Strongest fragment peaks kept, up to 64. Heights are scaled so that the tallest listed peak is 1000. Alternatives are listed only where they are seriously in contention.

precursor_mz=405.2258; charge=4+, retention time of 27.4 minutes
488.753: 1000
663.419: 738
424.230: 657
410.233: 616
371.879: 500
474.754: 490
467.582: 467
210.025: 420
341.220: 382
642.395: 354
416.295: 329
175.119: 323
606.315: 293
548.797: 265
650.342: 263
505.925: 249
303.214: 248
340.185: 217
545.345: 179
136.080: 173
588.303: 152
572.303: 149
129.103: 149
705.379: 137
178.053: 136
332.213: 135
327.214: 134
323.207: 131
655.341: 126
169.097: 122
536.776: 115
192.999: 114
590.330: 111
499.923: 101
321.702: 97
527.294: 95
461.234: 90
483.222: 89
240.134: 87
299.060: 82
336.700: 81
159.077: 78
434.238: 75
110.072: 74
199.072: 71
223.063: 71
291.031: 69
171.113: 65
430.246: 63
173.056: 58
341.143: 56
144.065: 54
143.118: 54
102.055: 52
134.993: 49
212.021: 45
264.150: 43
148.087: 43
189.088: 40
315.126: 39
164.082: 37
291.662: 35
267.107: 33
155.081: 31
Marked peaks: {"175.119": "y1", "303.214": "y2", "416.295": "y3", "545.345": "y4", "642.395": "y5", "321.702": "y5(2+)", "291.662": "b5(2+)", "340.185": "b6(2+)", "424.230": "b8(2+)", "488.753": "b9(2+)", "102.055": "Imm-E"}
Suggested sequence: DRGPRPPAEPEIKR (99%)
Molecular formula: C69H116N24O21
Calculated monoisotopic mass: 1616.8747 Da
Precursor error: -0.4 ppm
Matched intensity: 29%
Cleavages seen: 8 of 13
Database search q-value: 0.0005
Source protein: 2-oxoglutarate dehydrogenase, mitochondrial (CHLRE_12g537200v5, A0A2K3D581)
Location: 902-915
Residues whose order the peaks leave open: D1-R5, P7-A8

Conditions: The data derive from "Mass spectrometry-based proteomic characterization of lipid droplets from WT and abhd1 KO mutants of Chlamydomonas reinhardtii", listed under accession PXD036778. The biological material was derived from Chlamydomonas reinhardtii. The digesting enzyme was trypsin. Acquisition was done on Q Exactive HF.